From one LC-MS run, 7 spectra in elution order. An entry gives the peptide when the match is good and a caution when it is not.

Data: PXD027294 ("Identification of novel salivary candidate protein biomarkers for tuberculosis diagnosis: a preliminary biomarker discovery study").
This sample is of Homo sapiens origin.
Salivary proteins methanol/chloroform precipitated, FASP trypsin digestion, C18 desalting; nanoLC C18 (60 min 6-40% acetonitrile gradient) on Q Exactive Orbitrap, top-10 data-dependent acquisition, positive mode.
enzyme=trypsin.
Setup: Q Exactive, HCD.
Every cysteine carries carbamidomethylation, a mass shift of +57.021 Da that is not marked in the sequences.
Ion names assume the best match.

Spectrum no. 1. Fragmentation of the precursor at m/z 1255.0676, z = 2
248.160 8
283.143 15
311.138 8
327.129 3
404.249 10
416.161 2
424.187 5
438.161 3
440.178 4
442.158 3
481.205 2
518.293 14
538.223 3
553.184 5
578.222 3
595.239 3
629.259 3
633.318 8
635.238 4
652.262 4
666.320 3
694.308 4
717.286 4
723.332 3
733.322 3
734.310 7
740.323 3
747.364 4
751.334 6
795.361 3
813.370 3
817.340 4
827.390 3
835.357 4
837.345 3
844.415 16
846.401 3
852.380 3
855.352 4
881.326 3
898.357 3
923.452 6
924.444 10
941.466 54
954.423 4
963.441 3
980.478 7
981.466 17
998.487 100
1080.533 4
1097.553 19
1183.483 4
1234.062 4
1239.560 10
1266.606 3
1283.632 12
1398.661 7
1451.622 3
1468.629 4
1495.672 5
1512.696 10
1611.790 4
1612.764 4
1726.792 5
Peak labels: no assignments
Proposed sequence: unknown

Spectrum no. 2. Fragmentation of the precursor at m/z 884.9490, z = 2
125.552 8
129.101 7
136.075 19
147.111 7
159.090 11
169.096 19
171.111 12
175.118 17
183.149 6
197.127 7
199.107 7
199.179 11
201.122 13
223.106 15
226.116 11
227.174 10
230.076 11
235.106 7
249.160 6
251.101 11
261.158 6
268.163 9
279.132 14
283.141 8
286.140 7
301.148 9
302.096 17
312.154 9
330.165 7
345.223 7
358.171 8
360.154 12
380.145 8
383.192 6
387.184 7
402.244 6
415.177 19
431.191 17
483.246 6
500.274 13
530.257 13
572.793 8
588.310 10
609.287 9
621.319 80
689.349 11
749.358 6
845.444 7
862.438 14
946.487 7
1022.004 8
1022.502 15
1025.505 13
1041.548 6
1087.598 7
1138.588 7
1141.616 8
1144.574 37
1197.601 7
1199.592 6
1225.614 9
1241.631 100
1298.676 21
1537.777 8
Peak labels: 175.118 y1, 345.223 y3, 845.444 y7, 946.487 y8, 1144.574 y10, 572.793 y10²⁺, 1241.631 y11, 621.319 y11²⁺, 171.111 b2, 415.177 b4, 387.184 a4, 302.096 internal-GED
Proposed sequence: LGEDLPPTTELEEGLR
Estimated confidence: 99%
Other contenders: none close
Modifications: none; Share of listed intensity explained: 38%; Backbone bonds with an ion: 8 of 15; Taxon: Homo sapiens; Peptide ends: one end was not made by the enzyme

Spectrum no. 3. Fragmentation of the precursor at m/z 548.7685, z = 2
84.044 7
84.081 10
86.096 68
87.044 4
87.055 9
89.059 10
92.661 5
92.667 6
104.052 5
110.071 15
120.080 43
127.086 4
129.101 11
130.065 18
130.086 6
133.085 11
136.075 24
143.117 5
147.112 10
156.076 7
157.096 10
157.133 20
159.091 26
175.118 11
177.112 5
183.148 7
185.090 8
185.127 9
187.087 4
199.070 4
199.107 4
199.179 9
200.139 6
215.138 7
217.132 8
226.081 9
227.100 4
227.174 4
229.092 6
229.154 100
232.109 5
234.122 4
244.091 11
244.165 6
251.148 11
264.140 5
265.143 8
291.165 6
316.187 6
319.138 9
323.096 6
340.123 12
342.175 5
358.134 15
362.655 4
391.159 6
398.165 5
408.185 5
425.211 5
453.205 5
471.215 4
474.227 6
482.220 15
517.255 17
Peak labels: 229.154 y2, 316.187 y3, 244.091 b2, 358.134 b3, 471.215 b4, 226.081 b2-H2O, 340.123 b3-H2O, 453.205 b4-H2O, 157.096 internal-SP-CO, 185.090 internal-SP, 229.092 internal-NN, 342.175 internal-NNI, 84.044 Imm-E-H2O, 86.096 Imm-L/I, 87.055 Imm-N, 120.080 Imm-F, 136.075 Imm-Y
Proposed sequence: ENNIFYSPI
Estimated confidence: 98%
Other contenders: none close
Modifications: none; Share of listed intensity explained: 47%; Backbone bonds with an ion: 5 of 8; Peptide ends: one end was not made by the enzyme

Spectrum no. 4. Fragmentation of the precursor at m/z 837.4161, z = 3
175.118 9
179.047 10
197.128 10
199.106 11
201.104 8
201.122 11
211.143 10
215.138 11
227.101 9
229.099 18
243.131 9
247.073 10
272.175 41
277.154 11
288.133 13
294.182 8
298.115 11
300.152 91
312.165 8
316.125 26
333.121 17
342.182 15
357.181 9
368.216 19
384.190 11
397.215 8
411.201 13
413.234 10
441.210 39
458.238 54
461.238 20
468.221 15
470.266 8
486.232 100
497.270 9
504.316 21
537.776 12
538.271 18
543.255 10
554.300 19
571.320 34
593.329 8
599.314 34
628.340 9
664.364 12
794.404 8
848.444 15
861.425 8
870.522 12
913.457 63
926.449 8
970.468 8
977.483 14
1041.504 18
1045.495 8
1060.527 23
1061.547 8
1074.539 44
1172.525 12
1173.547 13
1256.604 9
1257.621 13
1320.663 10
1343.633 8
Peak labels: 294.182 y2, 504.316 y4, 848.444 y8, 977.483 y9, 1074.539 y10, 537.776 y10²⁺, 277.154 y2-NH3, 1173.547 b21-NH3²⁺
Proposed sequence: M[+15.9949]DYPRQTQ[+0.9840]VSVLPEGGETPLFK selected as M+1
Estimated confidence: 25%
Other contenders: M[+15.9949]DYPRQ[+0.9840]TQVSVLPEGGETPLFK selected as M+1 - 20%; M[+15.9949]DYPRQTQVSVLPEGGETPLFK selected as M+2 - 10%
Either deamidation, or the instrument picked a heavier isotope.

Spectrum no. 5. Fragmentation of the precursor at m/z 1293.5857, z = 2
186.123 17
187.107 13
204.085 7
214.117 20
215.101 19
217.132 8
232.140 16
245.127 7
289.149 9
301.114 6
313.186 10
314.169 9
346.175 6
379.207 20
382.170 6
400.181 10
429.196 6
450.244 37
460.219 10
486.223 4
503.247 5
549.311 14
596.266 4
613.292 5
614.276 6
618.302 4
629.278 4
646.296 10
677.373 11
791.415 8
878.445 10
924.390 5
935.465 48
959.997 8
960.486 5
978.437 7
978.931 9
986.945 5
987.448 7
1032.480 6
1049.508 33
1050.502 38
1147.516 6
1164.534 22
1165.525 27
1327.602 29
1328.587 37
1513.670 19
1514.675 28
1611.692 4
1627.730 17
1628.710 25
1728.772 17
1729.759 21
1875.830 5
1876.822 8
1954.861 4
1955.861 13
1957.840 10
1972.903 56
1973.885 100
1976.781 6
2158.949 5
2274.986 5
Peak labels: 232.140 y2, 379.207 y3, 450.244 y4, 549.311 y5, 677.373 y6, 791.415 y7, 878.445 y8, 935.465 y9, 1049.508 y10, 1164.534 y11, 1327.602 y12, 1513.670 y13, 1627.730 y14, 1728.772 y15, 1875.830 y16, 1972.903 y17, 986.945 y17²⁺, 215.101 b2, 314.169 b3, 429.196 b4, 486.223 b5, 614.276 b6, 1032.480 y10-NH3, 1147.516 y11-NH3, 1954.861 y17-H2O, 1955.861 y17-NH3, 978.437 y17-NH3²⁺, 596.266 b6-H2O, 187.107 a2, 217.132 internal-PF-CO, 245.127 internal-PF, 301.114 internal-DGQ, 346.175 internal-PFT, 400.181 internal-VDGQ, 460.219 internal-PFTN, 646.296 internal-PFTNW, 978.931 y17-NH3²⁺ 13C, 987.448 y17²⁺ 13C, 1514.675 y13 13C, 1876.822 y16 13C
Proposed sequence: N[+0.9840]VVDGQPFTNWYDNGSNQVAFGR
Estimated confidence: 95%
Other contenders: none close
Modifications: deamidation on N1; Share of listed intensity explained: 60%; Backbone bonds with an ion: 20 of 22

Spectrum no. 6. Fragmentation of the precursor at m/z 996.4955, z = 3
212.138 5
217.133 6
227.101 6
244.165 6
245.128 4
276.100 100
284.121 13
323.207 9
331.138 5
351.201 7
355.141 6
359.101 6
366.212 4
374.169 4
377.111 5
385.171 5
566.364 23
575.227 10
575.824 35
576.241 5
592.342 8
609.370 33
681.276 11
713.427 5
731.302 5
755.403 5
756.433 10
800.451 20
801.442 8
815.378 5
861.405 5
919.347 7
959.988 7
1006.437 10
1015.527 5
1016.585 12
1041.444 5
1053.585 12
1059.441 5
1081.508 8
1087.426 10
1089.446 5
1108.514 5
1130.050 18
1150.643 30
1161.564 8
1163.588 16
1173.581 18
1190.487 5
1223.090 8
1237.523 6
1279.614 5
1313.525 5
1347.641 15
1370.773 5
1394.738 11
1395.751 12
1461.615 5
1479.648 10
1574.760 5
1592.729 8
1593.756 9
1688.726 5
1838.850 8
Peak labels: 800.451 y7, 1053.585 y10, 1150.643 y11, 575.824 y11²⁺, 681.276 b6, 1006.437 b9, 1237.523 b12, 1479.648 b14, 1592.729 b15, 351.201 internal-PPGV
Proposed sequence: ACPSHQPDISSGLELPFPPGVPTLDNIK selected as M+1
Estimated confidence: 90%
Other contenders: none close
Modifications: only the fixed ones; Share of listed intensity explained: 22%; Backbone bonds with an ion: 8 of 27

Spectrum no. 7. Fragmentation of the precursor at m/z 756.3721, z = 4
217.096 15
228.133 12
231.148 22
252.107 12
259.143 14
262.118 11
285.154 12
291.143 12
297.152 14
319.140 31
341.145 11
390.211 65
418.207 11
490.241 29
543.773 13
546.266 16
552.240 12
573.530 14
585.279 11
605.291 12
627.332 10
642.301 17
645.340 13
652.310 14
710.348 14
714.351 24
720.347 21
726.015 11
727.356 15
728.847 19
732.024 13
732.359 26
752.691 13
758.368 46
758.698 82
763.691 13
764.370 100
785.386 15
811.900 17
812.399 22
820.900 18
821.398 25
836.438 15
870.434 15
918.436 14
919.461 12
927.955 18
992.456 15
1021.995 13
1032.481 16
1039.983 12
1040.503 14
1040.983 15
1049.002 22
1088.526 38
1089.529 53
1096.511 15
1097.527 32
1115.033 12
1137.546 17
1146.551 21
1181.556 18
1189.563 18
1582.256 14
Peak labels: 490.241 y3, 728.847 y10²⁺, 785.386 y11²⁺, 820.900 y12²⁺, 870.434 y13²⁺, 1049.002 y16²⁺, 1097.527 y17²⁺, 732.024 y17³⁺, 764.370 y18³⁺, 1189.563 y19²⁺, 262.118 b3, 319.140 b4, 418.207 b5, 546.266 b6, 645.340 b7, 732.359 b8, 1040.503 b11, 720.347 y10-NH3²⁺, 811.900 y12-H2O²⁺, 1039.983 y16-H2O²⁺, 1088.526 y17-H2O²⁺, 1137.546 y18-NH3²⁺, 627.332 b7-H2O, 714.351 b8-H2O, 812.399 b9-NH3, 291.143 a4, 390.211 a5, 228.133 internal-VQ, 252.107 internal-HN, 285.154 internal-GVQ, 341.145 internal-PNE, 552.240 internal-PPNEN, 821.398 y12²⁺ 13C
Proposed sequence: GFGGVQVSPPNENVAIHNPFRPW[+31.9898]WER
Estimated confidence: 75%
Other contenders: GFGGVQVSPPNENVAIHNPFRPWW[+31.9898]ER - 5%
The site of the modification is ambiguous.